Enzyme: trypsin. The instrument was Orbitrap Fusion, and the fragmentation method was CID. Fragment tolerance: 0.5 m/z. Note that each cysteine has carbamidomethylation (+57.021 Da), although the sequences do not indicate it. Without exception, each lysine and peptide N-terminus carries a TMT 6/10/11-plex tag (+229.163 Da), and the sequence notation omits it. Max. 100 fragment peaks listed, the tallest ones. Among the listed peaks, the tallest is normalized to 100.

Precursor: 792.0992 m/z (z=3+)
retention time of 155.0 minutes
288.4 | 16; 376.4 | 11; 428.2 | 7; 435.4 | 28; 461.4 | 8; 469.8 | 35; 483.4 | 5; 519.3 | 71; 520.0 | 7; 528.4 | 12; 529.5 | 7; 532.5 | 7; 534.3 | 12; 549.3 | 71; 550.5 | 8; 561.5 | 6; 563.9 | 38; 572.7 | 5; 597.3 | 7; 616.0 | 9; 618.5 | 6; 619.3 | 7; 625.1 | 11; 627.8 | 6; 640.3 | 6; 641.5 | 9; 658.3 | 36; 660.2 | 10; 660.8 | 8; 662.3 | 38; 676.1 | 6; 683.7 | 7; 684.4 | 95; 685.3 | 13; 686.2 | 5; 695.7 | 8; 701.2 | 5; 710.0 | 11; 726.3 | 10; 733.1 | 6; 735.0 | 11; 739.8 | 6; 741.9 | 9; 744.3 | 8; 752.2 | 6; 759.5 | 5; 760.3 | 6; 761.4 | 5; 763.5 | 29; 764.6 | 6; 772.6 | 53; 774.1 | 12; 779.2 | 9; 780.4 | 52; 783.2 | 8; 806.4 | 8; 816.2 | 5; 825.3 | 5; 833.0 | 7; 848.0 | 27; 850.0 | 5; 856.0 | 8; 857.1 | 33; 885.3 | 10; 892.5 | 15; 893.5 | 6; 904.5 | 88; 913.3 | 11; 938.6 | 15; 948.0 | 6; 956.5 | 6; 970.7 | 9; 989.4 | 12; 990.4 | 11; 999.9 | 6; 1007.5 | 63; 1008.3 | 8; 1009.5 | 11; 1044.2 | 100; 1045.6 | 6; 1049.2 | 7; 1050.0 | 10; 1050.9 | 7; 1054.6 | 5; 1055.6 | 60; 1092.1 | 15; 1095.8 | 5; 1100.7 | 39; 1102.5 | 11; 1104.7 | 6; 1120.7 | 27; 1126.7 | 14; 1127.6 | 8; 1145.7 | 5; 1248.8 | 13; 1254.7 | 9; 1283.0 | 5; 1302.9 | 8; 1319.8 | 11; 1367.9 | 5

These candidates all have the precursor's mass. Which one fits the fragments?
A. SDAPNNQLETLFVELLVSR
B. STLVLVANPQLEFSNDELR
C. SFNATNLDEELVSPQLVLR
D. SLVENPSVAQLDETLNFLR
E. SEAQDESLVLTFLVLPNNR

D, which is SLVENPSVAQLDETLNFLR.

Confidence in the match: secure, 99%
Peak labels:
y2: 288.4
y3: 435.4
y4: 549.3
b9^2: 563.9
y10-H2O^2: 616.0
y10^2: 625.1
b4: 658.3
y11^2: 660.2
y5: 662.3
b11^2: 684.4
y12^2: 710.0
b12^2: 741.9
y6: 763.5
y6 13C: 764.6
b5: 772.6
b13^2: 806.4
b14-H2O^2: 848.0
b14^2: 857.1
y7: 892.5
y7 13C: 893.5
b15-H2O^2: 904.5
b7-H2O: 938.6
b7: 956.5
b16^2: 970.7
y8: 1007.5
b17^2: 1044.2
b8: 1055.6
b18^2: 1100.7
y9: 1120.7
b9: 1126.7
b9 13C: 1127.6
y10: 1248.8
b10: 1254.7
y11: 1319.8
b11: 1367.9